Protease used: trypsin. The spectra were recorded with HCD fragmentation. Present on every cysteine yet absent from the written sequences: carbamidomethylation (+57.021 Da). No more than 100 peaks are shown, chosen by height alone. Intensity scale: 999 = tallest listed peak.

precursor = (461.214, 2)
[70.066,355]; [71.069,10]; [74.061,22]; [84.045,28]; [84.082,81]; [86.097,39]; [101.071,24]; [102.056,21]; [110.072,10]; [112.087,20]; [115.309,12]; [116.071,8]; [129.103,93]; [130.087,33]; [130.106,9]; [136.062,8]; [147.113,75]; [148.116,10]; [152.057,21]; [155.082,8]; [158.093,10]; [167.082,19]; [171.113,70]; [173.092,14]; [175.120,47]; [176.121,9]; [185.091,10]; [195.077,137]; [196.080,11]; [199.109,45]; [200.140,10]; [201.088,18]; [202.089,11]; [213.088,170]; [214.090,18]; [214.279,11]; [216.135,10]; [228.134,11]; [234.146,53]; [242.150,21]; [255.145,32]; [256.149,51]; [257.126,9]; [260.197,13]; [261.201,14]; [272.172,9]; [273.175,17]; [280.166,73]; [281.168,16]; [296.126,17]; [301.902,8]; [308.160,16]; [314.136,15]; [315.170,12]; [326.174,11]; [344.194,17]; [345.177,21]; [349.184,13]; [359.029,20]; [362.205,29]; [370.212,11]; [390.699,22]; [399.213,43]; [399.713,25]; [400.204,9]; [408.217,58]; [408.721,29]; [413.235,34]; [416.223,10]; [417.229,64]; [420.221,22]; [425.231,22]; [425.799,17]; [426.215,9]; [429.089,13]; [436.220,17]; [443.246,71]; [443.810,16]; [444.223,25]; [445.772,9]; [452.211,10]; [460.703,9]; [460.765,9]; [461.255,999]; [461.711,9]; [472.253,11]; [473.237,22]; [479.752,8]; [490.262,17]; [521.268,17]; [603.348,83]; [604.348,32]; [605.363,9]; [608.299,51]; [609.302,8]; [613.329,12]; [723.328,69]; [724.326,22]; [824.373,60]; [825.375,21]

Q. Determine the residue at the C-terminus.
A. Residue: arginine (R).

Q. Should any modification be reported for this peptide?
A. No, there is none to report.

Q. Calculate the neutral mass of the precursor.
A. 920.413 Da, the result of (m/z minus 1.00728) times 2.

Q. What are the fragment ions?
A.
175.120 → y1 +R
349.184 → y3 +SS
420.221 → y4 +A
521.268 → y5 +T
608.299 → y6 +S
723.328 → y7 +D
824.373 → y8 +T
199.109 → b2 +PT
314.136 → b3 +D
158.093 → y1-NH3
296.126 → b3-H2O
171.113 → a2
452.211 → p-H2O++
70.066 → imm. P
74.061 → imm. T
112.087 → imm. R-NH3
71.069 → imm. P M+1
609.302 → y6 M+1
724.326 → y7 M+1
825.375 → y8 M+1

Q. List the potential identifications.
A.
1) PTDSTASSR	90%

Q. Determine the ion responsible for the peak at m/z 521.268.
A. The peak at m/z 521.268 is the ion y5, which here means the last 5 residues (TASSR), charge 1+.

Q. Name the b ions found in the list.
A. b2 and b3.

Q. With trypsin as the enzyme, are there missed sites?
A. No.